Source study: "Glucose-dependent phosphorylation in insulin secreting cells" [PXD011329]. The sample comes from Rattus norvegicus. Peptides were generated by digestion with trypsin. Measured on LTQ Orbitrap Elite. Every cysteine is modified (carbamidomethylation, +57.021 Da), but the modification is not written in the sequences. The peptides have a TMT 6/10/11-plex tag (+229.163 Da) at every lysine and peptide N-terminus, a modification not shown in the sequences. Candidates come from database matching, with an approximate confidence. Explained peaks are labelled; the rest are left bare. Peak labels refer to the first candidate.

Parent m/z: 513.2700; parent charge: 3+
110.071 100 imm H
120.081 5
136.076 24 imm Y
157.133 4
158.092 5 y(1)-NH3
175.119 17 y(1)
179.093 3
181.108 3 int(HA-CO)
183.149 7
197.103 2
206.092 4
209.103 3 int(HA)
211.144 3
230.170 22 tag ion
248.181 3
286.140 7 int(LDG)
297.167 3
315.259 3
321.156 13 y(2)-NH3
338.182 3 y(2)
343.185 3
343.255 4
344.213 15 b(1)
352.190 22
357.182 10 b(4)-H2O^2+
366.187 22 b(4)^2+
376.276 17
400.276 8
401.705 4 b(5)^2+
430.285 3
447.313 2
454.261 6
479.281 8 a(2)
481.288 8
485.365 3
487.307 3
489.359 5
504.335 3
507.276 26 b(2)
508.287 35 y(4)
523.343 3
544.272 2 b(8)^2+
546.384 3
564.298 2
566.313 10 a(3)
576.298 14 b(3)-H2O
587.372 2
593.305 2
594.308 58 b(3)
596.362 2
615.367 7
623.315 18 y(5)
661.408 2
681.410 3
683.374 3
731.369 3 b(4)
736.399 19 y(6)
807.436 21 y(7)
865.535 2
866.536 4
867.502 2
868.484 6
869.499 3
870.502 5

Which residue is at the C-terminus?
It is arginine (R).

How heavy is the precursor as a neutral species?
Result 1536.788 Da; calc: (m/z − 1.00728) × 3.

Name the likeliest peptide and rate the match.
NYSHALDGLYR
Conf.: 99%

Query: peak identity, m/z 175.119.
The peak at m/z 175.119 comes from y(1), that is, the last residue (R), charge 1+.